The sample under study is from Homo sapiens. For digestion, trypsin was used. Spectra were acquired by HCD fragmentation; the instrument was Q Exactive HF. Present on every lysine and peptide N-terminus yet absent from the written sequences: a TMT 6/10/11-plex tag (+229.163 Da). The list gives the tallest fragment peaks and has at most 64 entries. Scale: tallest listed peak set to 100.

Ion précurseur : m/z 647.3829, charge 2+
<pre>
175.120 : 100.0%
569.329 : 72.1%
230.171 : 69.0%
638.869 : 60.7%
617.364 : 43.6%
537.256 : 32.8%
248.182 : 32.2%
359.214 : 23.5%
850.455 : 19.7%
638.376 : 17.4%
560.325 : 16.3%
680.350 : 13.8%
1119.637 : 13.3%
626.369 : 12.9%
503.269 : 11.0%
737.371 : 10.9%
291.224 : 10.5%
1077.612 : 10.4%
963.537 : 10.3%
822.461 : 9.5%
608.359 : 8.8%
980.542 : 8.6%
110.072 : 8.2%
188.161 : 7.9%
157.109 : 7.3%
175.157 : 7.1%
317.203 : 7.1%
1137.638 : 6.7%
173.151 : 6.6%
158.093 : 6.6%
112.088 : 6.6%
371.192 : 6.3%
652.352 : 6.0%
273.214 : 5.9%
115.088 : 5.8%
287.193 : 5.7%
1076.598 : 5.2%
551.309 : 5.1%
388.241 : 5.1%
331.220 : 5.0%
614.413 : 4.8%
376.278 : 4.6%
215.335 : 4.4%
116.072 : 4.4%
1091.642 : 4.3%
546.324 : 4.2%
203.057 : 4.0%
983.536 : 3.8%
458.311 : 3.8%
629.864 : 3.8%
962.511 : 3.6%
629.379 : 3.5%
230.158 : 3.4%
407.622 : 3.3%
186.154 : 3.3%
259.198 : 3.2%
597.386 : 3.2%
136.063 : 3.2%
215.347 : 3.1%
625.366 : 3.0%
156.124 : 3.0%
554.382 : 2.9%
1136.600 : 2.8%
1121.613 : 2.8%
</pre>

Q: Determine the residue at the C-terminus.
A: Arginine, written R.

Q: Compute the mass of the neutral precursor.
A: 1292.751 Da, calculated as (m/z − 1.00728) × 2.

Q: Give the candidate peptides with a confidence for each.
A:
- GTYEGLLRR 99%

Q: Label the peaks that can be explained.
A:
112.09 → R-NH3 immonium
157.11 → y1-H2O
158.09 → y1-NH3
175.12 → y1
230.17 → cleaved tag
259.20 → a1
287.19 → b1
331.22 → y2
388.24 → b2
551.31 → b3
560.33 → b8 2+
597.39 → y5-NH3
614.41 → y5
638.38 → precursor-H2O 2+
638.87 → precursor-NH3 2+
652.35 → a4
680.35 → b4
737.37 → b5
822.46 → a6
850.46 → b6
963.54 → b7
1091.64 → a8
1119.64 → b8

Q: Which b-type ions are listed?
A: b1, b2, b3, b4, b5, b6, b7 and b8.